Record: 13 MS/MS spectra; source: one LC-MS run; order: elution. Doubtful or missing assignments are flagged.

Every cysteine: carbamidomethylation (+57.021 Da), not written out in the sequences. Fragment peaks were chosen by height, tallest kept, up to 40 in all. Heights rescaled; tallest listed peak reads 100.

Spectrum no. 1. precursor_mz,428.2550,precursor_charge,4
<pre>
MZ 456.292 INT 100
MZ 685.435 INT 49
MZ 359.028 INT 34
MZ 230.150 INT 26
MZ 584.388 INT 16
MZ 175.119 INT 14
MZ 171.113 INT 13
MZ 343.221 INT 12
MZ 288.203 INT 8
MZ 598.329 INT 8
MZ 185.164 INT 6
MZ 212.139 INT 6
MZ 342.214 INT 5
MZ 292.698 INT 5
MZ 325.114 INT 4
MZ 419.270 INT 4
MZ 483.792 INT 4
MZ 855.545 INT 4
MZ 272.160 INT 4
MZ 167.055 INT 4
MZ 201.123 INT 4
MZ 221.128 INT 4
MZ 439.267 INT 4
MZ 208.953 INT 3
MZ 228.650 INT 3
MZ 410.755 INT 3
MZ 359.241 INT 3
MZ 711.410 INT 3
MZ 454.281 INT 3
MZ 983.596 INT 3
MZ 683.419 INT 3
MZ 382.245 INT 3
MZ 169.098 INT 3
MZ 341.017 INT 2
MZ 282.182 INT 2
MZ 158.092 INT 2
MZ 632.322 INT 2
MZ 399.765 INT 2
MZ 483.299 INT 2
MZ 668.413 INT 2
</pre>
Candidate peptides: not identified

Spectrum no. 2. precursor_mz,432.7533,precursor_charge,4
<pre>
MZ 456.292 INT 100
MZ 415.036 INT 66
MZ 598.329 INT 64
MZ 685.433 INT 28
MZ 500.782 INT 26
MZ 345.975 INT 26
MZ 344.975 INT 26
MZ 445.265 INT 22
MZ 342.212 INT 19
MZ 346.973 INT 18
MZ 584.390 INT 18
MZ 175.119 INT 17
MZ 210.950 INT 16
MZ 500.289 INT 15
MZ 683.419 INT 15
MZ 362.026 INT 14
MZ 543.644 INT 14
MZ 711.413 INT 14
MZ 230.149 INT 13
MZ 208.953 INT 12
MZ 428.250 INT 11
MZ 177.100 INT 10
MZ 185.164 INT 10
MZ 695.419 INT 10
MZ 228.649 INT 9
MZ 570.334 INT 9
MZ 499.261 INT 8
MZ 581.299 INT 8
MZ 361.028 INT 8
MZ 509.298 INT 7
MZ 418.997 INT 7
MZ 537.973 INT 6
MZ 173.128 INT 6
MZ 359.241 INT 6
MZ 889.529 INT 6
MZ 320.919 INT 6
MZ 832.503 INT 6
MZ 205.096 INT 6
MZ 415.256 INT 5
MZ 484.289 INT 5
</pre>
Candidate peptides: {"VLRDNIQGFTKPAIR": "75%", "other": "25%"}
Interpreted peaks: y1 at 175.12; int. GF-CO at 177.10; a2 at 185.16; int. GF at 205.10; y4(2+) at 228.65; int. TK at 230.15; y3-NH3 at 342.21; y3 at 359.24; p-H2O(4+) at 428.25; y8(2+) at 445.27; y4 at 456.29; b4 at 484.29; int. LRDN at 499.26; y9-H2O(2+) at 500.29; y9-NH3(2+) at 500.78; y9(2+) at 509.30; y14(3+) at 543.64; a5 at 570.33; b5-NH3 at 581.30; y5 at 584.39; b5 at 598.33; a6 at 683.42; y6 at 685.43; b6 at 711.41; y7 at 832.50; y8 at 889.53

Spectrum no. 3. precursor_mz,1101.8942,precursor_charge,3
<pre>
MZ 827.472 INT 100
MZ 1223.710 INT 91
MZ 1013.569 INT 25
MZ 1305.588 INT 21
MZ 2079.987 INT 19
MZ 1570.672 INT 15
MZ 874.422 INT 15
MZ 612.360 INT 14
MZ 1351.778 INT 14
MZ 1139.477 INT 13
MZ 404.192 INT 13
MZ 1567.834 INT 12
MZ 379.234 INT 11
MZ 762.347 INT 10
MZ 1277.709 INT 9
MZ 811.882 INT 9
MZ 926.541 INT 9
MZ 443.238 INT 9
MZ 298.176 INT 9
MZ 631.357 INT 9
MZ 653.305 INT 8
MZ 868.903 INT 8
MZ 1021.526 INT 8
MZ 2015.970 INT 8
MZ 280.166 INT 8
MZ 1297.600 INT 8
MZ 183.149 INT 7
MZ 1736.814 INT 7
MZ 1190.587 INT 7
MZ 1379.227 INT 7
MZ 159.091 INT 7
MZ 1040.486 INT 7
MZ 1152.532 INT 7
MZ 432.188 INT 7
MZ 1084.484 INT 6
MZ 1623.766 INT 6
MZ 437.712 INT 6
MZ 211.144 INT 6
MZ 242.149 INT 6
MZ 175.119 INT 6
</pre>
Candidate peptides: {"AVAMSATEGLTRGM[Oxidation]EVIDTGAPISVPVGGATLGR at M+3": "50%", "AVAM[Oxidation]SATEGLTRGMEVIDTGAPISVPVGGATLGR at M+3": "40%"}
Localization is not certain.
Interpreted peaks for the first candidate: y1 at 175.12; int. PI-CO at 183.15; int. PI at 211.14; b3 at 242.15; int. PIS-H2O at 280.17; int. PIS at 298.18; y13(2+) at 612.36; y7 at 631.36; y9 at 827.47; y10 at 926.54; y11 at 1013.57; y13 at 1223.71; y14-NH3 at 1277.71; y15 at 1351.78; y17 at 1567.83

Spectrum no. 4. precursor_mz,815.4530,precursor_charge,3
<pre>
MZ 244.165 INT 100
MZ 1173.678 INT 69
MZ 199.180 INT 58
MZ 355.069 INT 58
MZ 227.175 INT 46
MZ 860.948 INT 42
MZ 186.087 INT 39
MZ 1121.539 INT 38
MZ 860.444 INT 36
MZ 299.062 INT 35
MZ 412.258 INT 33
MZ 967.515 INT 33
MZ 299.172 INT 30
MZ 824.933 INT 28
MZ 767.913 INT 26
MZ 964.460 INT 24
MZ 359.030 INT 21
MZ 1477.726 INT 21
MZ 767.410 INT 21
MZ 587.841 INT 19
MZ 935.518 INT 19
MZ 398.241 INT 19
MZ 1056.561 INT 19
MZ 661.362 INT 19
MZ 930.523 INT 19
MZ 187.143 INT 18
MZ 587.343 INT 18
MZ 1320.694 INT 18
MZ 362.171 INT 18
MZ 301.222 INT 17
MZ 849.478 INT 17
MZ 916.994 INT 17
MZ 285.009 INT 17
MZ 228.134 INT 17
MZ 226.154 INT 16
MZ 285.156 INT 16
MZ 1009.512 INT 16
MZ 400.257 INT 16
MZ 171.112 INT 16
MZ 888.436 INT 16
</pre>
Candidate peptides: {"LLGQVTIAN[Deamidated]GGVM[Oxidation]PNIHQNLLPK": "50%", "ILGQVTIAN[Deamidated]GGVM[Oxidation]PNIHQNLLPK": "50%"}
These differ only by I and L, which have the same mass.
Interpreted peaks for the first candidate: int. LG at 171.11; int. GQ at 186.09; a2 at 199.18; y2-H2O at 226.15; b2 at 227.18; int. QV at 228.13; y2 at 244.17; int. GQV at 285.16; int. LGQ at 299.17; int. LGQV at 398.24; b4 at 412.26; y10(2+) at 587.34; y10(2+)+i at 587.84; y14(2+) at 767.41; y14(2+)+i at 767.91; y15(2+) at 824.93; y7 at 849.48; y16(2+) at 860.44; y16(2+)+i at 860.95; y17(2+) at 916.99; y18-CH4SO(2+) at 935.52; y18(2+) at 967.52; y10 at 1173.68; y11 at 1320.69

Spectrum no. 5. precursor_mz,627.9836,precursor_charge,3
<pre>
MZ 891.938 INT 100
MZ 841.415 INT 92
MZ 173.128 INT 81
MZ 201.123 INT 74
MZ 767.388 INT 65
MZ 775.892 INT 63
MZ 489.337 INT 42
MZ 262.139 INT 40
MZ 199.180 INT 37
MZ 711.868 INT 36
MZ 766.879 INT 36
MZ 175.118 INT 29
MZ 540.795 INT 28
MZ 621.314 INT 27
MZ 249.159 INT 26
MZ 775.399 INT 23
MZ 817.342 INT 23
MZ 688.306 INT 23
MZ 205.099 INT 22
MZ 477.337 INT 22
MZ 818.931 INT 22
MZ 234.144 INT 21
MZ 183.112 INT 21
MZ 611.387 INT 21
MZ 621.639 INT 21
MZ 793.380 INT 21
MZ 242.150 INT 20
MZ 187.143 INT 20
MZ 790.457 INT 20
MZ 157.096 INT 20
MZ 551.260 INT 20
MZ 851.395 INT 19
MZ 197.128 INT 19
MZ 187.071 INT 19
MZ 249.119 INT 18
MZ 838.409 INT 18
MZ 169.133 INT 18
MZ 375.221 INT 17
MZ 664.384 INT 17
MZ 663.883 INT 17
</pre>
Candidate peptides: {"VTMQN[Deamidated]LNDRLASYLDK": "50%", "VTMQNLN[Deamidated]DRLASYLDK": "35%", "other": "15%"}
Localization is not certain.
Interpreted peaks for the first candidate: a2 at 173.13; b2-H2O at 183.11; b2 at 201.12; y2 at 262.14; y3 at 375.22; y12(2+) at 711.87; y13-H2O(2+) at 766.88; y13-NH3(2+) at 767.39; y13(2+) at 775.89; y14(2+) at 841.42; y15(2+) at 891.94

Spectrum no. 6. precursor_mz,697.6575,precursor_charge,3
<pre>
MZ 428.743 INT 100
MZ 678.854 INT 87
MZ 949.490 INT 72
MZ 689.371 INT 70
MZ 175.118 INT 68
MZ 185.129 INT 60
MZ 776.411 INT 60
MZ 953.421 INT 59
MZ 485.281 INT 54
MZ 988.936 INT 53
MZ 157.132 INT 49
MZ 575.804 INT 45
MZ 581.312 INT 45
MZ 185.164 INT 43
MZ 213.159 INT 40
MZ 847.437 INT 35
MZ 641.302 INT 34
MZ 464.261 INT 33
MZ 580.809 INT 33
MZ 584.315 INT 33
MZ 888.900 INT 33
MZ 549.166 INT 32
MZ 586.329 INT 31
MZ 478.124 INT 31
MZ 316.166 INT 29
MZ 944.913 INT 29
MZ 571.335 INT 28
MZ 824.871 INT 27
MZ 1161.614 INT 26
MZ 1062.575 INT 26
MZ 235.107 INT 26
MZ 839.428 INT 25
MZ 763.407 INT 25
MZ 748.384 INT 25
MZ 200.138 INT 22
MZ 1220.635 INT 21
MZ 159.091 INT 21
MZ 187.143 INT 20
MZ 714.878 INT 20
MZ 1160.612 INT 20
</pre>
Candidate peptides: {"LAEQAERYEEMVSFMEK at M+1": "90%"}
Elemental formula: C90H140N22O31S2
Calculated mass: 2088.9496 Da
Interpreted peaks: a2 at 157.13; b2 at 185.13; y5 at 641.30; y13(2+) at 824.87; y14(2+) at 888.90; y15-NH3(2+) at 944.91; y15(2+) at 953.42; y16(2+) at 988.94

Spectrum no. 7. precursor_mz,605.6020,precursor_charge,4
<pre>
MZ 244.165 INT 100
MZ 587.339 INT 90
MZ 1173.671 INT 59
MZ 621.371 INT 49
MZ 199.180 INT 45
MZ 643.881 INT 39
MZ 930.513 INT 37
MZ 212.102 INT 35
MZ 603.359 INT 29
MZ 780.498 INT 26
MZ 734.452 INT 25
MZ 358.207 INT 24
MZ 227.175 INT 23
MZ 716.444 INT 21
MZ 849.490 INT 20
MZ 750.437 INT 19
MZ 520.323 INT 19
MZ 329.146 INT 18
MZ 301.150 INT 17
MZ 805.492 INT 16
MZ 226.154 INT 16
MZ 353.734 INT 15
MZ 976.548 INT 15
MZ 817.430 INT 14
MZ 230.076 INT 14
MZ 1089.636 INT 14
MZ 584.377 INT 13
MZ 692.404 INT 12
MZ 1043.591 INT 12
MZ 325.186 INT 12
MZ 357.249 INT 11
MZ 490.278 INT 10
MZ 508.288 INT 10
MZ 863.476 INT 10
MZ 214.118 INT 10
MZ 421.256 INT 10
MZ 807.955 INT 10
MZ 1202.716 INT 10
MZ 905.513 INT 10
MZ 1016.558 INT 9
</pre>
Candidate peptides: {"LLGHVTIAN[Deamidated]GGVLPNIHQNLLPK": "95%"}
Elemental formula: C110H183N31O30
Calculated mass: 2418.3747 Da
Interpreted peaks: a2 at 199.18; int. PN at 212.10; int. GGV at 214.12; y2-H2O at 226.15; b2 at 227.18; int. N[Deamidated]GG at 230.08; y2 at 244.17; int. LPN at 325.19; int. N[Deamidated]GGV at 329.15; y3 at 357.25; b4 at 421.26; b5 at 520.32; y5 at 584.38; y10(2+) at 587.34; b6-H2O at 603.36; b6 at 621.37; y11(2+) at 643.88; b7-H2O at 716.44; b7 at 734.45; y14(2+) at 750.44; b8 at 805.49; y15(2+) at 807.96; y7 at 849.49; b11-H2O at 1016.56; y10 at 1173.67

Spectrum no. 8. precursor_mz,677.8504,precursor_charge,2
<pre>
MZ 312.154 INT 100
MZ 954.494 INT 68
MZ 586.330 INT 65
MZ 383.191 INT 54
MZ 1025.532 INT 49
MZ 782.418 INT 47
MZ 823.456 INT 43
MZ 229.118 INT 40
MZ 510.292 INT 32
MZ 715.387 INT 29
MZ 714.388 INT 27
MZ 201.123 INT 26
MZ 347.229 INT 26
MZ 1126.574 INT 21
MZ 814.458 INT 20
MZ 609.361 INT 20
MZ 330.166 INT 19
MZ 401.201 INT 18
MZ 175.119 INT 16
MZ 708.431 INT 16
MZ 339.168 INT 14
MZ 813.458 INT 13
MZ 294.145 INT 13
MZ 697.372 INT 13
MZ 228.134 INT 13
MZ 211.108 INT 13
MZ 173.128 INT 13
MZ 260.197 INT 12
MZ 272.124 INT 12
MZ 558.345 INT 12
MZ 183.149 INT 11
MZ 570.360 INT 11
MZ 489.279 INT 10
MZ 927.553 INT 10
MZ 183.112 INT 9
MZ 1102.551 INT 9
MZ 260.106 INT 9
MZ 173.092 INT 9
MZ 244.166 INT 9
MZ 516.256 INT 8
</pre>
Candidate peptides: {"[Formyl]-TVTAMDVVYSLK": "85%", "other": "15%"}
Elemental formula: C60H99N13O20S
Calculated mass: 1353.6850 Da
Interpreted peaks: int. TA at 173.09; a2 at 201.12; b2-H2O at 211.11; b2 at 229.12; y2 at 260.20; b3-H2O at 312.15; b3 at 330.17; y3 at 347.23; b4-H2O at 383.19; b4 at 401.20; y4 at 510.29; y5 at 609.36; y6 at 708.43; y7 at 823.46; y8 at 954.49; y9 at 1025.53; y10 at 1126.57

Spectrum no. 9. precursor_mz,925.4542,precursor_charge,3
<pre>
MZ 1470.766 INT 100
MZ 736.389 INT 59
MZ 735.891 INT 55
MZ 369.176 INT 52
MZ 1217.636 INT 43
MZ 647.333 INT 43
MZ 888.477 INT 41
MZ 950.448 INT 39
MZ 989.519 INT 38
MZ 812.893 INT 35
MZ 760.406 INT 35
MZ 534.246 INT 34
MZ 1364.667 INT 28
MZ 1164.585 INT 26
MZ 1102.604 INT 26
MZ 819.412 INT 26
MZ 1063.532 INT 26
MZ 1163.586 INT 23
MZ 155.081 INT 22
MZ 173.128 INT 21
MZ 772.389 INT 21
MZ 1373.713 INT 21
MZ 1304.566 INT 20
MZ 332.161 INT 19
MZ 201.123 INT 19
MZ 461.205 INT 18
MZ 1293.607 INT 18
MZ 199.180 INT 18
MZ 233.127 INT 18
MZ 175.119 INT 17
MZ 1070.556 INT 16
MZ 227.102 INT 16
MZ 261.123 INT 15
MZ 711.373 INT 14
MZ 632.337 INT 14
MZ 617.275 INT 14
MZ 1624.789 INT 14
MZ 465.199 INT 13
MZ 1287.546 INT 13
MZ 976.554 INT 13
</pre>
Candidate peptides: {"VSTGDVNVEM[Oxidation]NAAPGVDLTQLLNNMR": "90%"}
Elemental formula: C114H192N34O42S2
Calculated mass: 2773.3375 Da
Termini: one end was not made by the enzyme
Interpreted peaks: int. PG at 155.08; y1 at 175.12; int. PGVD at 369.18; y4 at 534.25; y5 at 647.33; y13(2+) at 735.89; y13(2+)+i at 736.39; y6 at 760.41; b8 at 772.39; y7 at 888.48; y8 at 989.52; y9 at 1102.60; y10 at 1217.64; b13-NH3 at 1287.55; b13 at 1304.57; y12 at 1373.71; y13 at 1470.77

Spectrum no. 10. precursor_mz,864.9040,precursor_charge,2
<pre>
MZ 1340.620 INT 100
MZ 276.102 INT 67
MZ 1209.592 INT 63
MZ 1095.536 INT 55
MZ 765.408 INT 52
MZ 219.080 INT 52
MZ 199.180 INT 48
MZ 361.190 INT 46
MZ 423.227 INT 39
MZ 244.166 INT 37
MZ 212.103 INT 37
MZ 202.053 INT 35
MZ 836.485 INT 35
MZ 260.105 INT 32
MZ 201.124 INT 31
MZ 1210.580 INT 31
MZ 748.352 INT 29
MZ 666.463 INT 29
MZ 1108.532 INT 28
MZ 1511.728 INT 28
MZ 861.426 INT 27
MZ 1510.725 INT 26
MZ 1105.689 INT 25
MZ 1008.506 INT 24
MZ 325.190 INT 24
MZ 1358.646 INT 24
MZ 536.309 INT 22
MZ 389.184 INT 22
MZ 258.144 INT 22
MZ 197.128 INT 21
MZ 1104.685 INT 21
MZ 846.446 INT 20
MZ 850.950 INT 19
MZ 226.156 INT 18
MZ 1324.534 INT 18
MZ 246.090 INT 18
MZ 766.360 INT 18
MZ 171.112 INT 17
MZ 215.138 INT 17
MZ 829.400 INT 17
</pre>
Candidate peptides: {"AM[Oxidation]GIMNSFIN[Ammonia-loss]DIFEK": "75%", "other": "25%"}
Interpreted peaks: int. GI at 171.11; b3-CH4SO at 212.10; b2 at 219.08; int. MN at 246.09; y2-H2O at 258.14; b3 at 276.10; b4-CH4SO at 325.19; a4 at 361.19; b4 at 389.18; y3 at 423.23; y4 at 536.31; y6 at 748.35; y8 at 1008.51; y9 at 1095.54; y11 at 1340.62; y13 at 1510.73; y13+i at 1511.73

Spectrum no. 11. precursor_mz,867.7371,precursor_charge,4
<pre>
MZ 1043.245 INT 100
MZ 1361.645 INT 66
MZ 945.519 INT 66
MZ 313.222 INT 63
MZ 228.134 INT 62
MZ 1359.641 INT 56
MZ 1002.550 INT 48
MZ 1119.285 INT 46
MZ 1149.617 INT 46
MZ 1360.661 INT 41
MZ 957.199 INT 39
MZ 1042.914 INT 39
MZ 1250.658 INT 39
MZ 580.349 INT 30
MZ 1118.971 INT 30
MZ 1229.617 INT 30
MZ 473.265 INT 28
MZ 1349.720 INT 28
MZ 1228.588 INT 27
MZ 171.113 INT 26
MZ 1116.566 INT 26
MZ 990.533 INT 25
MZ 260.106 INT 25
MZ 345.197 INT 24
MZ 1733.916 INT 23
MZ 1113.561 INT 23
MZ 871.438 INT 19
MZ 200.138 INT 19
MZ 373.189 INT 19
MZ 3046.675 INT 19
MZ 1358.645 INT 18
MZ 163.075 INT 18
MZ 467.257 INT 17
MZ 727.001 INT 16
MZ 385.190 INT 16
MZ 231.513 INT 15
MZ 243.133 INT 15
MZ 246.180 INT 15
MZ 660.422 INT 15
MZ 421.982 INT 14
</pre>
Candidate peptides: {"IGGIGTVPVGRVETGVLKPGMVVTFGPTGLTTEVK at M+1": "30%", "IGGIGTVPVGR[Deamidated]VETGVLKPGMVVTFGPTGLTTEVK": "10%", "other": "60%"}
The 1 Da shift has two readings: isotope or deamidation.
Interpreted peaks for the first candidate: b2 at 171.11; a3 at 200.14; b3 at 228.13; y2 at 246.18; int. PGMV at 385.19; y9(2+) at 473.27; b7-H2O at 580.35; y9 at 945.52; y28(3+) at 957.20; y10 at 1002.55; y31(3+) at 1042.91; y31(3+)+i at 1043.25; y11 at 1149.62; y12 at 1250.66; y13 at 1349.72; y17 at 1733.92

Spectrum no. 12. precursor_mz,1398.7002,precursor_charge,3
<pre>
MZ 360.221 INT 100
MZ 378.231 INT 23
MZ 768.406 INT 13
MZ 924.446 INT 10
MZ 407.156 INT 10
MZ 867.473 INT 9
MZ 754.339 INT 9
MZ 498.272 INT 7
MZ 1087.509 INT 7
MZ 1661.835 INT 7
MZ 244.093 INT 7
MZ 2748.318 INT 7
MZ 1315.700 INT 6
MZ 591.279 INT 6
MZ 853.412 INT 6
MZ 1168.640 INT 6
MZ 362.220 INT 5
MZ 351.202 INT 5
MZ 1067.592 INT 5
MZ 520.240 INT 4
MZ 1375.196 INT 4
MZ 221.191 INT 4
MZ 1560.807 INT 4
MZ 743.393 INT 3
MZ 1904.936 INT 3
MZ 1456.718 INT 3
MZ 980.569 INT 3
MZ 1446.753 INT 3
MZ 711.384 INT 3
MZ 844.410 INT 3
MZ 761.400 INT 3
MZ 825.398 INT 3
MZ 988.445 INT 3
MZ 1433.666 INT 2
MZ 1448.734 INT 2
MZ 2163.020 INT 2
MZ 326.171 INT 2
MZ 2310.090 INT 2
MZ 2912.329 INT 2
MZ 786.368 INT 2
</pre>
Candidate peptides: {"DQYIAYVAYPLDLFEEGSVTNM[Oxidation]FTSIVGNVFGFKALR at M+3": "50%", "other": "50%"}
Interpreted peaks: b2 at 244.09; b3 at 407.16; b4 at 520.24; b5 at 591.28; b6 at 754.34; b7 at 853.41; b8 at 924.45; b9 at 1087.51

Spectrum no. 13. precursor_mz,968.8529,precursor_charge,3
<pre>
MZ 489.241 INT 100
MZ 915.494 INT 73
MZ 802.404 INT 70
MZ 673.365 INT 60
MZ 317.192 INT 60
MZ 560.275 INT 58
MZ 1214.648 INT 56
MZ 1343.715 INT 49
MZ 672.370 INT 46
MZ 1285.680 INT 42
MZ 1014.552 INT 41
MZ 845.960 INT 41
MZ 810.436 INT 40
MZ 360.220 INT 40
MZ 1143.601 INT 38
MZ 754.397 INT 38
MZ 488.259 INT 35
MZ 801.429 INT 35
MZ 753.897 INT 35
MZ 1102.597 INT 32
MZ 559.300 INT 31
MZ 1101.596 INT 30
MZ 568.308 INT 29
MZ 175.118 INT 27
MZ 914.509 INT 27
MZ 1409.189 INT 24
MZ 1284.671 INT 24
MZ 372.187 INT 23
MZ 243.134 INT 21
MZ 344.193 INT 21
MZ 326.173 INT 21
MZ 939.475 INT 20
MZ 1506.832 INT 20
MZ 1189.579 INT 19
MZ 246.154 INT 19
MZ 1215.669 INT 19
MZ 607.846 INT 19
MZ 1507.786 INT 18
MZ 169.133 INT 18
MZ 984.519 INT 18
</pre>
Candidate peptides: {"VGSGAPVYLSAVLEYLAAEVLELAGN[Deamidated]AAR": "98%"}
Elemental formula: C131H210N32O42
Calculated mass: 2903.5280 Da
Interpreted peaks: y1 at 175.12; int. LE at 243.13; y2 at 246.15; y3 at 317.19; a5 at 344.19; b5 at 372.19; y5 at 489.24; y6 at 560.28; b7 at 568.31; y7 at 673.37; y8 at 802.40; y9 at 915.49; b11-H2O at 984.52; y10 at 1014.55; b12 at 1101.60; b12+i at 1102.60; y11 at 1143.60; y12 at 1214.65; y13 at 1285.68; b14 at 1343.72

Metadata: The sample originates from Nicotiana benthamiana. The study asks how TOR kinase regulates the chloroplast ppGpp synthase RSH3. Proteomic runs in Nicotiana benthamiana leaves test proximity labelling of proteins by TurboID-LST8 against a TurboID-YFP control (with or without co-expressed RSH3-GFP, 30 min or 2 h biotin). They also map phosphosites on immunoprecipitated RSH3 N-terminal region-GFP after TOR inhibition with AZD-8055 or a mock control. Experimental condition: material: leaf. Peptides were produced with trypsin as the protease. The fragmentation method was HCD, and the measurements were made on Q Exactive.